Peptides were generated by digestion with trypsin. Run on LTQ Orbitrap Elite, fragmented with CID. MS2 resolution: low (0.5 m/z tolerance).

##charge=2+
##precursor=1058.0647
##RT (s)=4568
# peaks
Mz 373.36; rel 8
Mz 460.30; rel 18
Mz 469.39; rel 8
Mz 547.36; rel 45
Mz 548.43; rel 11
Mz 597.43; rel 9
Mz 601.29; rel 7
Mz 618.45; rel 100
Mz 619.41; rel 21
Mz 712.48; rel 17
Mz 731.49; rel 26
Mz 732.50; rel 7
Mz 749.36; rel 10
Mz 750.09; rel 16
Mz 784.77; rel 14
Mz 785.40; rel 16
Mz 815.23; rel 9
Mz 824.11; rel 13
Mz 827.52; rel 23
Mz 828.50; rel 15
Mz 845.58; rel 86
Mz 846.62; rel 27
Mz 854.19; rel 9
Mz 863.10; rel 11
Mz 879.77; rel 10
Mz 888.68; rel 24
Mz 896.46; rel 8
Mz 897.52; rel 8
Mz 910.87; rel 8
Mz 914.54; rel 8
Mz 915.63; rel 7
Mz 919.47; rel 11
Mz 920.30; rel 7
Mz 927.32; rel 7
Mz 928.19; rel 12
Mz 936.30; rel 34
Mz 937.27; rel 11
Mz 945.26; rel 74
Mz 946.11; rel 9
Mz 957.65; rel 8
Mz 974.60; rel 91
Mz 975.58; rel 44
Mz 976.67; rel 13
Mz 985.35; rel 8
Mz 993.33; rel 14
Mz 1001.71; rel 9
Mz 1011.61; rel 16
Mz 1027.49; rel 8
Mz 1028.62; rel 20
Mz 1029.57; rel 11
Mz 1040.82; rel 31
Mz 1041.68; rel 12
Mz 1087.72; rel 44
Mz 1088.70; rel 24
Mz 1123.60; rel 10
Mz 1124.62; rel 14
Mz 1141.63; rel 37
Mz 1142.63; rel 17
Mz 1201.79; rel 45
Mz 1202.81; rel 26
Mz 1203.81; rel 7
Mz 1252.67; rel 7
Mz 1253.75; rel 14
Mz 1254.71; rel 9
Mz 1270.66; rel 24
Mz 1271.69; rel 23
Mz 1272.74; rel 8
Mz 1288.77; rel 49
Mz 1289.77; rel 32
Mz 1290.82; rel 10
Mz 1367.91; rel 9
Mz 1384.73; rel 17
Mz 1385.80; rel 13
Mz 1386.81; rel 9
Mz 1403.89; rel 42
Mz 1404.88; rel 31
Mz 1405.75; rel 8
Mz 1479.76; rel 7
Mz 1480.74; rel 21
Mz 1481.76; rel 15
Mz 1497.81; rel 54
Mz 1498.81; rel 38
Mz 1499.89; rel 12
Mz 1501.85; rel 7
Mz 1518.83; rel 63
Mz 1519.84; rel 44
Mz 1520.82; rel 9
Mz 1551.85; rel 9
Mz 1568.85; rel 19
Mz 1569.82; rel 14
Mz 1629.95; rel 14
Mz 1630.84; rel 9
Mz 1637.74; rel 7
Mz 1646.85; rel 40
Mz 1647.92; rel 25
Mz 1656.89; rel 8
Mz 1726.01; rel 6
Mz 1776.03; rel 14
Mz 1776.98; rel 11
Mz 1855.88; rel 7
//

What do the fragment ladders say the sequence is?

The precursor at m/z 1058.0647 with charge 2+ has a neutral mass of 2114.115 Da.

In the y series, reading runs from the C-terminus and begins at water plus a proton (19.018):
y? 373.36: +354.34 = a stretch of undetermined residues
y? 460.30: +86.94 = S
y? 547.36: +87.06 = S
y? 618.45: +71.09 = A
y? 731.49: +113.04 = L/I
y? 845.58: +114.09 = N
y? 974.60: +129.02 = E
y? 1087.72: +113.12 = L/I
y? 1201.79: +114.07 = N
y? 1288.77: +86.98 = S
y? 1403.89: +115.12 = D
y? 1518.83: +114.94 = D
y? 1646.85: +128.02 = K/Q
y? 1776.03: +129.18 = E
Intact peptide (MH+) less the final y ion: 339.09 = a stretch of undetermined residues

b series (read from the N-terminus; start 1.007, a proton):
b? 469.39: +468.38 = a stretch of undetermined residues
b? 597.43: +128.04 = K/Q
b? 712.48: +115.05 = D
b? 827.52: +115.04 = D
b? 914.54: +87.02 = S
b? 1028.62: +114.08 = N
b? 1141.63: +113.01 = L/I
b? 1270.66: +129.03 = E
b? 1384.73: +114.07 = N
b? 1497.81: +113.08 = L/I
b? 1568.85: +71.04 = A
b? 1855.88: +287.03 = tentatively M + R, or T + W, order unknown
Gap from the last b ion to MH+ - H2O: 241.23 = tentatively K/Q + L/I, order unknown

Given the precursor mass, the b ion at 1855.88 and the y ion at 373.36 break bonds that are 113.11 apart: L/I

Reading, N- to C-terminus: [gap 339.09]E(K/Q)DDSNLENLASSL[gap 241.23] (unresolved stretches are given as masses). L = Leu or Ile.

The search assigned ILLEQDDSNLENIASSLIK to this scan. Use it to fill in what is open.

ILL accounts for the 339.09 gap (calc. 339.252).
IK accounts for the 241.23 gap (calc. 241.179).
The whole peptide comes to 2114.111 Da, against 2114.115 measured.

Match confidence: very strong
Assignments: 373.36 -> y3; 460.30 -> y4; 469.39 -> b4; 547.36 -> y5; 548.43 -> y5 M+1; 597.43 -> b5; 618.45 -> y6; 619.41 -> y6 M+1; 712.48 -> b6; 731.49 -> y7; 732.50 -> y7 M+1; 824.11 -> y15^2+; 827.52 -> b7; 845.58 -> y8; 846.62 -> y8 M+1; 888.68 -> y16^2+; 896.46 -> b8-18; 897.52 -> b8-17; 914.54 -> b8; 945.26 -> y17^2+; 957.65 -> y9-17; 974.60 -> y9; 975.58 -> y9 M+1; 1001.71 -> y18^2+; 1011.61 -> b9-17; 1028.62 -> b9; 1029.57 -> b9 M+1; 1087.72 -> y10; 1088.70 -> y10 M+1; 1123.60 -> b10-18; 1124.62 -> b10-17; 1141.63 -> b10; 1142.63 -> b10 M+1; 1201.79 -> y11; 1202.81 -> y11 M+1; 1252.67 -> b11-18; 1270.66 -> b11; 1271.69 -> b11 M+1; 1288.77 -> y12; 1289.77 -> y12 M+1; 1384.73 -> b12; 1403.89 -> y13; 1404.88 -> y13 M+1; 1479.76 -> b13-18; 1480.74 -> b13-17; 1481.76 -> b13-17 M+1; 1497.81 -> b13; 1498.81 -> b13 M+1; 1501.85 -> y14-17; 1518.83 -> y14; 1519.84 -> y14 M+1; 1551.85 -> b14-17; 1568.85 -> b14; 1569.82 -> b14 M+1; 1637.74 -> b15-18; 1646.85 -> y15; 1647.92 -> y15 M+1; 1726.01 -> b16-17; 1776.03 -> y16; 1776.98 -> y16 M+1; 1855.88 -> b17